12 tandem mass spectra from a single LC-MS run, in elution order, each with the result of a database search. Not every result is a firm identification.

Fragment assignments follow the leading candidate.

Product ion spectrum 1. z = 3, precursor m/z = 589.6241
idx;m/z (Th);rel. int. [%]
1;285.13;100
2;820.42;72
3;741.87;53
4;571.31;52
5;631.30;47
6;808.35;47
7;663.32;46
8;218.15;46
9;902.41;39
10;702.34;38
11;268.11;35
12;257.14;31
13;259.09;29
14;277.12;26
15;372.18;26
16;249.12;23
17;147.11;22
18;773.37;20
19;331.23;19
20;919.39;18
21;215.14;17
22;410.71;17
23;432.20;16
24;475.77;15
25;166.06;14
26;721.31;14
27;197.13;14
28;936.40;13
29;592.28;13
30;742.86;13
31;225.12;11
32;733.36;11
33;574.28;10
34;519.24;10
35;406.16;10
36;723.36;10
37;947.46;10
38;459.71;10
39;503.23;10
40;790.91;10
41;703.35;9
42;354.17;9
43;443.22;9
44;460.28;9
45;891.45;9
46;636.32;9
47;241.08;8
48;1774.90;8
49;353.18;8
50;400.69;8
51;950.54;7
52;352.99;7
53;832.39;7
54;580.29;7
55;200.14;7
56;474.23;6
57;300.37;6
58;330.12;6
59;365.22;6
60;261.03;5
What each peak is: 285.13 b2; 820.42 y8; 741.87 y14^2+; 663.32 PDKNHA internal; 257.14 a2; 147.11 y1; 410.71 y8^2+; 592.28 PDKNH internal; 733.36 y14-NH3^2+; 723.36 y7; 891.45 y9; 353.18 y7-H2O^2+; 474.23 b8^2+; 365.22 y3
Candidates, best first:
1. FHPDKNHAPGATEAFK (strong, 90%)
Another precursor seems to contribute: FEEAAGAAPC(cam)R, charge 2, m/z 589.77; its peaks: 277.12 b2; 406.16 b3; 432.20 y3; 574.28 y5; 631.30 y6; 702.34 y7; 773.37 y8; 902.41 y9

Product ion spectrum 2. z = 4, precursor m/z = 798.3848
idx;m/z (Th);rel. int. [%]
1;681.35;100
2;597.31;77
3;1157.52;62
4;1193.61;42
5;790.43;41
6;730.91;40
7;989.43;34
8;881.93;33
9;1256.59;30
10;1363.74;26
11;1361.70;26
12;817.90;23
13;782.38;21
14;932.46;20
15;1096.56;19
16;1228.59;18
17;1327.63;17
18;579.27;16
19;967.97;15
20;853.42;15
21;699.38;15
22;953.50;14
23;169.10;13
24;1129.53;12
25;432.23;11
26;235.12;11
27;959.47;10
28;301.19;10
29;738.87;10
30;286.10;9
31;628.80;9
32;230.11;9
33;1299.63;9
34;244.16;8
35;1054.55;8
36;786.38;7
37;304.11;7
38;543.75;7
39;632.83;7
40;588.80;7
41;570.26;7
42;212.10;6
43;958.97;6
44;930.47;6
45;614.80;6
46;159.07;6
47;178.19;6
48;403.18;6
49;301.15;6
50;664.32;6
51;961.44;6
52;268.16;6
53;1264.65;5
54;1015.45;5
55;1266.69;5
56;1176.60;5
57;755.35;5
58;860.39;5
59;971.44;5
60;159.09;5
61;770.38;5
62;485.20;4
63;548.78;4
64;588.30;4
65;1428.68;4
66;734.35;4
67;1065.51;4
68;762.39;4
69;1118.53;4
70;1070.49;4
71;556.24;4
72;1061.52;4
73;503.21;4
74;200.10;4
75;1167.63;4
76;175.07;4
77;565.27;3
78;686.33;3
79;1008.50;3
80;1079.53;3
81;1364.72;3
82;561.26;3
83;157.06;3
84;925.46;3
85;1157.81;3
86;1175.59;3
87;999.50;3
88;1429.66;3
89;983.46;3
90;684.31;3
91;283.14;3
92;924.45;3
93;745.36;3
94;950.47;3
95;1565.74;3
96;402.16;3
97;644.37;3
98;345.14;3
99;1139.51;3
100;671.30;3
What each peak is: 681.35 y13^2+; 597.31 y11^2+; 1157.52 b10; 1193.61 y11; 989.43 b8; 881.93 y18^2+; 1256.59 b11; 1361.70 y13; 817.90 y16^2+; 782.38 y15^2+; 932.46 y19^2+; 1096.56 y10; 1228.59 a11; 1327.63 b12; 579.27 b10^2+; 967.97 y20^2+; 853.42 y17^2+; 169.10 PA internal; 1129.53 a10; 432.23 y4; 959.47 y20-NH3^2+; 301.19 y3; 738.87 y14^2+; 286.10 b3-H2O; 628.80 b11^2+; 230.11 ATG internal; 1299.63 a12; 244.16 y2; 786.38 y7; 304.11 b3; 543.75 b9^2+; 632.83 y12^2+; 588.80 y11-NH3^2+; 570.26 b10-H2O^2+; 212.10 ATG-H2O internal; 958.97 y20-H2O^2+; 159.07 TG internal; 403.18 b4; 301.15 ATGA internal; 664.32 b12^2+; 961.44 a8; 268.16 PAV internal; 1264.65 y12; 860.39 b7; 159.09 imm W; 548.78 y10^2+; 1428.68 b13; 734.35 b14-H2O^2+; 200.10 GAA internal; 175.07 b2; 1008.50 y21-H2O^2+; 1079.53 y10-NH3; 157.06 b2-H2O; 925.46 y8-NH3; 999.50 y9; 745.36 b6; 345.14 AASD internal; 1139.51 b10-H2O
Candidates, best first:
1. SSEVWRDEPAVATGAASDPAPPGRPQEMGPK (very strong, 99%)

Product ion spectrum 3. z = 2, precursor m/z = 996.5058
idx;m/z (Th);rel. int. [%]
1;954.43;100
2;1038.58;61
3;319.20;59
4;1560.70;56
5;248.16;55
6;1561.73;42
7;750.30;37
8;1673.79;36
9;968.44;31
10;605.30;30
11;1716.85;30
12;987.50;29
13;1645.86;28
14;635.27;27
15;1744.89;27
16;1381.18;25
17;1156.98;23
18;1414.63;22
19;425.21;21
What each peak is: 954.43 b7; 1038.58 y10; 319.20 y3; 248.16 y2; 987.50 p-H2O^2+
Candidates, best first:
1. FTQEEYRPPPVSELATK (strong, 90%)

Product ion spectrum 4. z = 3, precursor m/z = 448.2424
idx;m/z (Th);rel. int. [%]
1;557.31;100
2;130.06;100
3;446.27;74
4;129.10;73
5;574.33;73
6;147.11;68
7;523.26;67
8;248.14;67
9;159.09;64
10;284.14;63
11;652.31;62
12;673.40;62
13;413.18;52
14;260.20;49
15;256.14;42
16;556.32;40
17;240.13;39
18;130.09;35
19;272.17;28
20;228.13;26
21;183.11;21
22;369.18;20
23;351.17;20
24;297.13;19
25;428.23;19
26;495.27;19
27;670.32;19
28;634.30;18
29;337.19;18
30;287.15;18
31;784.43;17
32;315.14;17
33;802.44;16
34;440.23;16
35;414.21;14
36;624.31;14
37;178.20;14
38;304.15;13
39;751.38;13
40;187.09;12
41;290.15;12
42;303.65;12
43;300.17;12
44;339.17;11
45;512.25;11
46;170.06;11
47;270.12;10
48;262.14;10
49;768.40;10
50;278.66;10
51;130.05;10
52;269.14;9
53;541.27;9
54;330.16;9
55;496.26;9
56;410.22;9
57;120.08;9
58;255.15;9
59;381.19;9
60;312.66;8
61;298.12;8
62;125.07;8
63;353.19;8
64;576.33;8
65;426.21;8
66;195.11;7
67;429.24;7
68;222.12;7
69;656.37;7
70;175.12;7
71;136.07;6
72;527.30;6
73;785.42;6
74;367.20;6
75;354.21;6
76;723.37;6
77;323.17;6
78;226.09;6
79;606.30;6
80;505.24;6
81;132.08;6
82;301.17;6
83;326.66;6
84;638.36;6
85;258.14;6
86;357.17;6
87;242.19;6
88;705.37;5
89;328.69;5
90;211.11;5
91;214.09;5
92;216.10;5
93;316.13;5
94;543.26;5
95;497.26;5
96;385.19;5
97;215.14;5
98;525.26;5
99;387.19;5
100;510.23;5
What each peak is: 557.31 y4-NH3; 446.27 y3; 129.10 y1-H2O; 574.33 y4; 147.11 y1; 523.26 b4-H2O; 159.09 imm W; 284.14 PW internal; 652.31 b5-H2O; 673.40 y5; 413.18 PWE internal; 260.20 y2; 256.14 PW-CO internal; 556.32 y4-H2O; 240.13 b2-H2O; 130.09 y1-NH3; 272.17 WL-CO internal; 228.13 VQ internal; 428.23 QWL internal; 670.32 b5; 337.19 b3-H2O; 287.15 QW-CO internal; 784.43 y6-H2O; 315.14 QW internal; 802.44 y6; 414.21 VQW internal; 751.38 b6-H2O; 300.17 WL internal; 512.25 PWEV internal; 262.14 b4-H2O^2+; 541.27 b4; 298.12 WE-H2O internal; 656.37 y5-NH3; 527.30 VQWL internal; 326.66 b5-H2O^2+; 258.14 b2; 242.19 y2-H2O; 328.69 y5-NH3^2+; 316.13 WE internal
Candidates, best first:
1. EKPWEVQWLK (very strong, 99%)

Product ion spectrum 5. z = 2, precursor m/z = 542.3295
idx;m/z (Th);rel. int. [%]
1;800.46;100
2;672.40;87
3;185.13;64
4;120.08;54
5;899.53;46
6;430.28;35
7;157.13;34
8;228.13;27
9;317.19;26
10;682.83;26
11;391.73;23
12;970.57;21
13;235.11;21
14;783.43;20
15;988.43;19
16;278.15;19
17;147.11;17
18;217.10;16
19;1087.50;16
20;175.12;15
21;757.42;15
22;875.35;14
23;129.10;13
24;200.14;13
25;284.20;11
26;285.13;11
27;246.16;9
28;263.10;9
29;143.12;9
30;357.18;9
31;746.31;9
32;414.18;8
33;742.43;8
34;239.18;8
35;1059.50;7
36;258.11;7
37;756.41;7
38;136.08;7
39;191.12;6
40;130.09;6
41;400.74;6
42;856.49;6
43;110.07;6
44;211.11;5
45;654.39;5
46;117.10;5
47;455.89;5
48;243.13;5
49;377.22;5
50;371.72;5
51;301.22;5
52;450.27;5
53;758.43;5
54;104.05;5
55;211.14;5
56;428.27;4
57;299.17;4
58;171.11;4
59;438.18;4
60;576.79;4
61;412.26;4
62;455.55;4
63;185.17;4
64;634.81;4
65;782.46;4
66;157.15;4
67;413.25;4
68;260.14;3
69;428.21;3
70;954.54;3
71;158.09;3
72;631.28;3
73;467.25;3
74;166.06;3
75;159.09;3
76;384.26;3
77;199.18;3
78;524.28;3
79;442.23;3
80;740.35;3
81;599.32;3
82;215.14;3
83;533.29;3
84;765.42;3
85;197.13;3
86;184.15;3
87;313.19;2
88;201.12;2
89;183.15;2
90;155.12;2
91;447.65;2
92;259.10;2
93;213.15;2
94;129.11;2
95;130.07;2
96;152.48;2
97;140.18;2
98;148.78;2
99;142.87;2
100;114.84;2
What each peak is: 800.46 y7; 672.40 y6; 185.13 b2; 899.53 y8; 430.28 y4; 157.13 a2; 228.13 VQ internal; 317.19 y3; 391.73 y7-H2O^2+; 970.57 y9; 783.43 y7-NH3; 175.12 y1; 200.14 VQ-CO internal; 284.20 b3; 246.16 y2; 143.12 AV-CO internal; 357.18 VQE internal; 258.11 QE internal; 400.74 y7^2+; 243.13 EI internal; 450.27 y8^2+; 299.17 AVQ internal; 171.11 AV internal; 412.26 b4; 782.46 y7-H2O; 413.25 y4-NH3; 158.09 y1-NH3; 215.14 EI-CO internal
Candidates, best first:
1. LAVQEILAAR (very strong, 99%)

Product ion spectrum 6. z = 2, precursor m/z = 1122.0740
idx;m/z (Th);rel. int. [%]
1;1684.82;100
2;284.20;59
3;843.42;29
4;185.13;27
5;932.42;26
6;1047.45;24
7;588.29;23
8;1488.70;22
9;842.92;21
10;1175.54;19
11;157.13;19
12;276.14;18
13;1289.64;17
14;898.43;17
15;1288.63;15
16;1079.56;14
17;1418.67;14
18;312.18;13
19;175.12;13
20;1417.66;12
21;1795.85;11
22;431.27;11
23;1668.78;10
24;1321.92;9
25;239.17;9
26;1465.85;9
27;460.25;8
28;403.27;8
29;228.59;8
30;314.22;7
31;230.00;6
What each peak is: 1684.82 y14; 284.20 b3; 843.42 y14^2+ isotope; 185.13 b2; 932.42 y7; 1047.45 y8; 588.29 y4; 1488.70 y12; 842.92 y14^2+; 1175.54 y9; 157.13 a2; 276.14 FQ internal; 1289.64 y10 isotope; 898.43 y15-NH3^2+; 1288.63 y10; 1418.67 y11 isotope; 312.18 y2; 175.12 y1; 1417.66 y11; 1795.85 y15-NH3; 431.27 b4; 403.27 a4
Candidates, best first:
1. ALVFQPVAELKDQTDFEHR (very strong, 99%)

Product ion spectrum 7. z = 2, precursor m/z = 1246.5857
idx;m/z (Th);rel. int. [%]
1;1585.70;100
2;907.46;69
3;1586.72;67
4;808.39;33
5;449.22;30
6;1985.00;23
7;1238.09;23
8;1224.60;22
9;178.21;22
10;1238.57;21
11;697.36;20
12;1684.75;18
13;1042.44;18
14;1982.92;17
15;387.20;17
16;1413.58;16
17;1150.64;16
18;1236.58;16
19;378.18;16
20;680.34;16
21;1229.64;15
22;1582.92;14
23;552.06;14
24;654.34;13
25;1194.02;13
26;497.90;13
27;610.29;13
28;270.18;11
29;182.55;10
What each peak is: 1585.70 y14; 907.46 b9; 808.39 b8; 449.22 y4; 1042.44 y9; 378.18 y3; 680.34 b7; 610.29 b12-NH3^2+; 270.18 a3
Candidates, best first:
1. TPVTGSHQVPTMTLTTMMEAC(cam)AK (strong, 90%)

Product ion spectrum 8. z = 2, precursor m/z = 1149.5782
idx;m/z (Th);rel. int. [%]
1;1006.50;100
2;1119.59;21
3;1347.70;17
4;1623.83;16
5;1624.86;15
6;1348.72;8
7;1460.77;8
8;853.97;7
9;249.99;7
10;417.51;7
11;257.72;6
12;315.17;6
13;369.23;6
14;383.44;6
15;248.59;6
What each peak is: 1006.50 y9; 1119.59 y10; 1347.70 y12; 1623.83 y14; 1460.77 y13; 315.17 b3; 369.23 y3
Candidates, best first:
1. NSIC(cam)TVYIEVLPPNNQSPPR (strong, 90%)

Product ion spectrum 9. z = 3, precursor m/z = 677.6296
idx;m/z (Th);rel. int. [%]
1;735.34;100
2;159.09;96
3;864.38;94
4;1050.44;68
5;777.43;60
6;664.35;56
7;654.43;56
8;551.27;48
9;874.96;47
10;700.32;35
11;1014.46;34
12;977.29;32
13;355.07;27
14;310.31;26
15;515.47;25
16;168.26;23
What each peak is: 735.34 y6; 159.09 imm W; 864.38 y7; 1050.44 y8
Candidates, best first:
1. EFSGENLGFWEAC(cam)EDLK (weak, 60%)

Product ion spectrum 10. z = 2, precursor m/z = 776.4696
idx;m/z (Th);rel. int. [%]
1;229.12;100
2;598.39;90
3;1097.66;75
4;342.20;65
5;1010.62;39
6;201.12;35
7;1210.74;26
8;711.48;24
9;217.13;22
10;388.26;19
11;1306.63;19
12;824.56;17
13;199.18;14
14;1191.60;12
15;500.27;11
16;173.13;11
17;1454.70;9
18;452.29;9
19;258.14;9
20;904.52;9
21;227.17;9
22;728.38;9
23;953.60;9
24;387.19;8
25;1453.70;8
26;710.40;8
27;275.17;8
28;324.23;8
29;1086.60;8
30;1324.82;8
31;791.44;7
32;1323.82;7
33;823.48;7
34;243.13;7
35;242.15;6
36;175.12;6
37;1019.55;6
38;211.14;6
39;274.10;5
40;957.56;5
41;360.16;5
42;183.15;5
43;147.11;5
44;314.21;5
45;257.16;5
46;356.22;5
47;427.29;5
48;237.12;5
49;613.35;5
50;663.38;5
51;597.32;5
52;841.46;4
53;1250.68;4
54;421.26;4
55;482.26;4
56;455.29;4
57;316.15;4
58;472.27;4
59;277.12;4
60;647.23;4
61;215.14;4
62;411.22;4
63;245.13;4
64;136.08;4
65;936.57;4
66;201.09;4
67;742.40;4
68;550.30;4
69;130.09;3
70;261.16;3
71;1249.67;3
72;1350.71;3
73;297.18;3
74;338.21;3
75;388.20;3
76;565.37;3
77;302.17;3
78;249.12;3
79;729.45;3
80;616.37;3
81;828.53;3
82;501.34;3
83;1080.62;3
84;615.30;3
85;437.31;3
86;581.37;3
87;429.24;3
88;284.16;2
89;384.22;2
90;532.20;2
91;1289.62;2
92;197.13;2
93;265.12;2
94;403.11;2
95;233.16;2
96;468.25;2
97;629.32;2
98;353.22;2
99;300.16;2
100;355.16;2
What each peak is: 229.12 b2; 598.39 y5; 1097.66 y10; 342.20 b3; 1010.62 y9; 201.12 a2; 1210.74 y11; 711.48 y6; 388.26 y3; 824.56 y7; 199.18 LL-CO internal; 452.29 PILQ internal; 258.14 y2-NH3; 227.17 LL internal; 728.38 b7; 953.60 y8; 387.19 LSGE internal; 275.17 y2; 324.23 ILP internal; 1324.82 y12 isotope; 1323.82 y12; 243.13 EL internal; 242.15 LQ internal; 211.14 LP internal; 274.10 SGE internal; 183.15 LP-CO internal; 147.11 y1; 314.21 a3; 257.16 y2-H2O; 356.22 ELL internal; 427.29 a4; 841.46 b8; 455.29 b4; 215.14 EL-CO internal; 936.57 y8-NH3; 130.09 y1-NH3; 338.21 ELL-H2O internal; 501.34 y4; 437.31 ILPI internal; 581.37 y5-NH3; 300.16 GEI internal
Candidates, best first:
1. VELLSGEILPILQK (very strong, 99%)

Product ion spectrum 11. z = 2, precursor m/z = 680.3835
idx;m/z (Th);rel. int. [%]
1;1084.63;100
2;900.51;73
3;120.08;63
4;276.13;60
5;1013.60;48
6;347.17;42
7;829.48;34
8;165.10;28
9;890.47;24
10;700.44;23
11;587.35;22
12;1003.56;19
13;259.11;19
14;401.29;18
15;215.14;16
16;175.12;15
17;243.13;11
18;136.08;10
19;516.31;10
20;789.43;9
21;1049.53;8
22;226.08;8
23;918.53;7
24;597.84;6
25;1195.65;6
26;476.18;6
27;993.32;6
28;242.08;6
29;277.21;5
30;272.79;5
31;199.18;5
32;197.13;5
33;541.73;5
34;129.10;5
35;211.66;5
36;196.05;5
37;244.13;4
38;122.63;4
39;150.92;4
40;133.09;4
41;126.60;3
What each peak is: 1084.63 y10; 900.51 y8; 120.08 imm F; 276.13 b2; 1013.60 y9; 347.17 b3; 829.48 y7; 700.44 y6; 587.35 y5; 259.11 b2-NH3; 401.29 y3; 215.14 EI-CO internal; 175.12 y1; 243.13 EI internal; 516.31 y4; 597.84 y11-H2O^2+
Candidates, best first:
1. FQALAEIADILR (very strong, 99%)

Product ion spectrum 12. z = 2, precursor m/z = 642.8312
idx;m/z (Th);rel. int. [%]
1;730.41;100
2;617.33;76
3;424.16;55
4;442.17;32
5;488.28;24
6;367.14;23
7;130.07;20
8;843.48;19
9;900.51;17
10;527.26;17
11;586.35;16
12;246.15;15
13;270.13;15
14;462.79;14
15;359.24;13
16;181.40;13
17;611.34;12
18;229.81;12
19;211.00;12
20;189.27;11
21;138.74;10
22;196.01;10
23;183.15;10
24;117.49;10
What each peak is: 730.41 y6; 424.16 b3-H2O; 442.17 b3; 843.48 y7; 586.35 y4
Candidates, best first:
1. MYFLSGWPKR (strong, 90%)

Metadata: The origin of the sample is Homo sapiens. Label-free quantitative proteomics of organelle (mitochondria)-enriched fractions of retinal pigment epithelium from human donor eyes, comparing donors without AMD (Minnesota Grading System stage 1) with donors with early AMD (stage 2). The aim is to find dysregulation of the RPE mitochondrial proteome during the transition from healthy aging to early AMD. Sample conditions: material: retinal pigment epithelium, organelle-enriched fraction; clinical group: early AMD (Minnesota Grading System stage 2). Digest: trypsin. Data acquired on Orbitrap Fusion Lumos.